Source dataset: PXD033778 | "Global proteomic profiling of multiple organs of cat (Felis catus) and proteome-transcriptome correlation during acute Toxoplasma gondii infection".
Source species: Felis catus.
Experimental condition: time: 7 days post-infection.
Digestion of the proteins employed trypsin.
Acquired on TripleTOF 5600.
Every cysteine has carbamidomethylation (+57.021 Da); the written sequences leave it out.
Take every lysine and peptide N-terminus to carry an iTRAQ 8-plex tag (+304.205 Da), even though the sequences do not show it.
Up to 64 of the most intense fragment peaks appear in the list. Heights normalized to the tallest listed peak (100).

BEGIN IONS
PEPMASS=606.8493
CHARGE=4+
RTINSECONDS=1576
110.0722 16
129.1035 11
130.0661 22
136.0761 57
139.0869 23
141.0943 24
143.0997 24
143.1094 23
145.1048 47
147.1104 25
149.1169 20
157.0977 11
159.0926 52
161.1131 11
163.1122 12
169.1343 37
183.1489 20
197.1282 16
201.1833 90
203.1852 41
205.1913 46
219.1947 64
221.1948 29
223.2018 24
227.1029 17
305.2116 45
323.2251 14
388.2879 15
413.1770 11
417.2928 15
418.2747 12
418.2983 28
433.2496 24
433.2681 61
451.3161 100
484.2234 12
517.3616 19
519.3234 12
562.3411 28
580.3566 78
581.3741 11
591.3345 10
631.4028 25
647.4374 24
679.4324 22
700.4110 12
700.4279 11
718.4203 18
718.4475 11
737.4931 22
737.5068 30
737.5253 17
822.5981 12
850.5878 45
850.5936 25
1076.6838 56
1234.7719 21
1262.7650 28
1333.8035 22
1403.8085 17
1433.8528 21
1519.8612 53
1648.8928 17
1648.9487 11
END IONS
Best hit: KLPEWAADEPVEK [confident]
Molecular formula: C90[13C]21H178N25[15N]3O31
Precursor mass error: -6.1 ppm
Bonds covered: 10 of 12
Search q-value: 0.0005
Protein match: Aldehyde dehydrogenase (ALDH3A1, A0ABI7XUD7)
Residues: 102-114
Species: Felis catus
Stretches of unproven order: P3-E4, A7-D8
Labelled peaks: y1 (451.32); y2 (580.36); b4 (1076.68); b8 (1519.86); Imm-W (159.09); tag ion (305.21); b1 (737.51); b5 (1262.77); y2-H2O (562.34); b2 (850.59); b6 (1333.80); y3 (679.43); a5 (1234.77); b9 (1648.89); a2 (822.60); int. PEW (413.18)